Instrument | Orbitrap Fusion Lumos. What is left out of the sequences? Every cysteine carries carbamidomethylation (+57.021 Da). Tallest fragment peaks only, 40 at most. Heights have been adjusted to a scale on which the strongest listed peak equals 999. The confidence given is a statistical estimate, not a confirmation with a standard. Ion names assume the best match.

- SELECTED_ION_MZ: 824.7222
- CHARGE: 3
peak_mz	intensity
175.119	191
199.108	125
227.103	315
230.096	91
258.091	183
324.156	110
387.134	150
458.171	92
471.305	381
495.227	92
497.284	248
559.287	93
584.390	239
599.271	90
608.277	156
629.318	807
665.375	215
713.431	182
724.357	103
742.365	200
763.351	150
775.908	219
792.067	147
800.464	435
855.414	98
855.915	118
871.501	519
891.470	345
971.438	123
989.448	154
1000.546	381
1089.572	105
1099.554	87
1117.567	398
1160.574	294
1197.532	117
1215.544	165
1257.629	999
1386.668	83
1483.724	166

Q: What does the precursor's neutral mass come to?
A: 2471.145 Da, which is the difference m/z − 1.00728 multiplied by 3.

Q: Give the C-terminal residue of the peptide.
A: Residue: arginine (R).

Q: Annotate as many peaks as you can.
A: {"1257.629": "y11", "629.318": "y11^2", "871.501": "y8", "800.464": "y7", "1117.567": "b10-H3PO4", "1000.546": "y9", "471.305": "y4", "891.470": "b8-H3PO4", "227.103": "internal-PE", "1160.574": "y10", "497.284": "b4-H3PO4", "584.390": "y5", "665.375": "b6-H3PO4", "742.365": "y13^2", "175.119": "y1", "258.091": "internal-PC", "713.431": "y6", "1483.724": "y13", "1215.544": "b10", "608.277": "b10^2", "989.448": "b8", "387.134": "internal-EPC", "763.351": "b6", "792.067": "precursor-H3PO4^3", "199.108": "internal-PE-CO", "971.438": "b8-H2O", "855.915": "y15^2 M+1", "1197.532": "b10-H2O", "324.156": "internal-PEP", "855.414": "y15^2", "559.287": "b10-H3PO4^2", "458.171": "internal-PCEA", "495.227": "b8^2", "230.096": "internal-PC-CO", "599.271": "b10-H2O^2", "1386.668": "y12"}

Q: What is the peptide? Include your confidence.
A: {"EKRT(ph)PAPEPEPCEASELPAKR": "99%"}